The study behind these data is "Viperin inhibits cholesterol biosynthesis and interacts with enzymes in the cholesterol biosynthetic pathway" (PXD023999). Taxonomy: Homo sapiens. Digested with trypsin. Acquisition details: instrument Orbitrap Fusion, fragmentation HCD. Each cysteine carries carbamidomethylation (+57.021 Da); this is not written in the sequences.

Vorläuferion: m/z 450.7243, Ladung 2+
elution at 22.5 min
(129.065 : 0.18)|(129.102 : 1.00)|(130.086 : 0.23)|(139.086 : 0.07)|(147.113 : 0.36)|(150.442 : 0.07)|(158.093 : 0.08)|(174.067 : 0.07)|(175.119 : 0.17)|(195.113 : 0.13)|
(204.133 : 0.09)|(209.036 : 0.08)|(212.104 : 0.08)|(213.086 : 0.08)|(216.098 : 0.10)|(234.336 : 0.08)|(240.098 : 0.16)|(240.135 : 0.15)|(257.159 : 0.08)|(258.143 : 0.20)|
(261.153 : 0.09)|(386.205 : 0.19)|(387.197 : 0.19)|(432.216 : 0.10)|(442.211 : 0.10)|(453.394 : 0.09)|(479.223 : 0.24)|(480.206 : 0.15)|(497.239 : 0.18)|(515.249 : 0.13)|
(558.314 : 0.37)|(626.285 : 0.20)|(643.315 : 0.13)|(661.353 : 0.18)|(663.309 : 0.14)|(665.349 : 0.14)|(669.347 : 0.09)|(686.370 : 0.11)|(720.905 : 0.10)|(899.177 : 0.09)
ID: [Gln->pyro-Glu]-QQKEEQK 95%
Modified residues: cyclisation to pyroglutamate on the N-terminus
Chemical formula: C37H61N11O15
Precursor mass error: -0.9 ppm
Bond coverage: 4 of 6
Protein: Arginine and glutamate-rich protein 1 (ARGLU1, Q9NWB6)
Protein's organism: Homo sapiens
Order not shown by the fragments: Q1-Q2, K3-E4
Peak assignments:
(129.065 : 0.18) <?>|(129.102 : 1.00) <y1-H2O+>|(130.086 : 0.23) <y1-NH3+>|(139.086 : 0.07) <?>|(147.113 : 0.36) <y1+>|(150.442 : 0.07) <?>|(158.093 : 0.08) <?>|(174.067 : 0.07) <?>|(175.119 : 0.17) <?>|(195.113 : 0.13) <?>|
(204.133 : 0.09) <?>|(209.036 : 0.08) <?>|(212.104 : 0.08) <a2+>|(213.086 : 0.08) <?>|(216.098 : 0.10) <?>|(234.336 : 0.08) <?>|(240.098 : 0.16) <b2+>|(240.135 : 0.15) <?>|(257.159 : 0.08) <y2-H2O+>|(258.143 : 0.20) <y2-NH3+>|
(261.153 : 0.09) <?>|(386.205 : 0.19) <y3-H2O+>|(387.197 : 0.19) <?>|(432.216 : 0.10) <?>|(442.211 : 0.10) <precursor-NH3++>|(453.394 : 0.09) <?>|(479.223 : 0.24) <b4-H2O+>|(480.206 : 0.15) <b4-NH3+>|(497.239 : 0.18) <b4+>|(515.249 : 0.13) <y4-H2O+>|
(558.314 : 0.37) <?>|(626.285 : 0.20) <b5+>|(643.315 : 0.13) <?>|(661.353 : 0.18) <y5+>|(663.309 : 0.14) <?>|(665.349 : 0.14) <?>|(669.347 : 0.09) <?>|(686.370 : 0.11) <?>|(720.905 : 0.10) <?>|(899.177 : 0.09) <?>